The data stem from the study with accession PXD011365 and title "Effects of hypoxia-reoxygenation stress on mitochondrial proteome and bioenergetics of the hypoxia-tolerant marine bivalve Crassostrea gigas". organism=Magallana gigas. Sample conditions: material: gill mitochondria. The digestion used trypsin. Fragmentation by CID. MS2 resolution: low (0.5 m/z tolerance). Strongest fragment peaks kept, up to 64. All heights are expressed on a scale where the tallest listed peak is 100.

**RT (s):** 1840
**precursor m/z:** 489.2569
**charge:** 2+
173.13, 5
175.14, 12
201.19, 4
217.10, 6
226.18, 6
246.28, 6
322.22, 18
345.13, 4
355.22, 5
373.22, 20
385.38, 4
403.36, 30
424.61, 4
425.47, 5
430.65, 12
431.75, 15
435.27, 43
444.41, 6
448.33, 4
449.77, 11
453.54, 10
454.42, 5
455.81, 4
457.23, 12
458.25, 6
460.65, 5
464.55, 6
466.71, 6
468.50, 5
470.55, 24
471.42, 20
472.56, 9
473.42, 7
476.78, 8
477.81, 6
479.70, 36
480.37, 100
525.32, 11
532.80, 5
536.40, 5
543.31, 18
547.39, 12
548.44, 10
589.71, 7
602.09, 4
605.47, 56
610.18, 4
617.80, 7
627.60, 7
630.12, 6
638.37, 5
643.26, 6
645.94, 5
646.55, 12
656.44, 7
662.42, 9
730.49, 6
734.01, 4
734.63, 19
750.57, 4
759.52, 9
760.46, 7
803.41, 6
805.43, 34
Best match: ATAEGILM(ox)R (confidence 99%)
Modified residues: oxidation on M8
Elemental formula: C40H72N12O14S
Calculated monoisotopic mass: 976.5012 Da
Precursor error: -2.0 ppm
Bonds covered: 5 of 8
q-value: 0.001
Observed mass: 976.499 Da
Order not shown by the fragments: A1-T2, A3-E4, G5-I6
Labelled peaks:
173.13 → b2
175.14 → y1
226.18 → b3-H2O
322.22 → y2
355.22 → b4-H2O
373.22 → b4
403.36 → y7(2+)
435.27 → y3
480.37 → p-H2O(2+)
525.32 → b6-H2O
543.31 → b6
605.47 → y5
638.37 → b7-H2O
656.44 → b7
803.41 → b8
805.43 → y7